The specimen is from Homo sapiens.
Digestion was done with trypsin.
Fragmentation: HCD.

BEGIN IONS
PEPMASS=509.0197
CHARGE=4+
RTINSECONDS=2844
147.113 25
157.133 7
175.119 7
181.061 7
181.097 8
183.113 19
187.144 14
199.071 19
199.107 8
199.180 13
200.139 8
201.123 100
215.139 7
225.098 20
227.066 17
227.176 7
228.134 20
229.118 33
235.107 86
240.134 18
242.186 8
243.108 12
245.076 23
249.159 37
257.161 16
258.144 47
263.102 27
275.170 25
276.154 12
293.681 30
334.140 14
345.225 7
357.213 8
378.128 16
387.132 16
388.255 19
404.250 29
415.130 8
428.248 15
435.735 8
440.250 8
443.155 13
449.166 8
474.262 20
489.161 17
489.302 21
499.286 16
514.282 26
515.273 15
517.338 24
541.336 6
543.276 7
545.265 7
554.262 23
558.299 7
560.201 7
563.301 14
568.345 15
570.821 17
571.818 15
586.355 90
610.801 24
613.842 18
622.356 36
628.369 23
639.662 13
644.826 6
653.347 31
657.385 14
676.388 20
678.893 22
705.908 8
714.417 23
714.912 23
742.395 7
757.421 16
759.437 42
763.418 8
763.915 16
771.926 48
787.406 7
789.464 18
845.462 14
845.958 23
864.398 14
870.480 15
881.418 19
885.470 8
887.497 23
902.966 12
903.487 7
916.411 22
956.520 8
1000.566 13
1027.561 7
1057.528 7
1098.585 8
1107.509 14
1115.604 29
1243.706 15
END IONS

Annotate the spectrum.
147.113 (y1); 276.154 (y2); 404.250 (y3); 517.338 (y4); 759.437 (y6); 887.497 (y7); 1000.566 (y8); 1115.604 (y9); 558.299 (y9^2+); 1243.706 (y10); 622.356 (y10^2+); 678.893 (y11^2+); 714.417 (y12^2+); 771.926 (y13^2+); 845.462 (y14^2+); 902.966 (y15^2+); 229.118 (b2); 258.144 (y2-H2O); 628.369 (y5-NH3); 742.395 (y6-NH3); 870.480 (y7-NH3); 435.735 (y7-NH3^2+); 1098.585 (y9-NH3); 613.842 (y10-NH3^2+); 705.908 (y12-NH3^2+); 763.418 (y13-NH3^2+); 201.123 (a2); 334.140 (internal FDA); 357.213 (internal LKD); 378.128 (internal DFD); 428.248 (internal DALK); 449.166 (internal DFDA); 499.286 (internal QLKE); 714.912 (y12^2+ 13C); 845.958 (y14^2+ 13C)

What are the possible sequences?
1) VEDFDALKDIQNQLKEK - 99%

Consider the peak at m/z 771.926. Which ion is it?
m/z 771.926 is labelled y13^2+, which refers to the last 13 residues (DALKDIQNQLKEK), charge 2+.

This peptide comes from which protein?
Integrin alpha-X (ITGAX, P20702), residues 316 to 332.

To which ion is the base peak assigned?
Identity of m/z 201.123: a2 - the first 2 residues (VE), charge 1+, minus CO.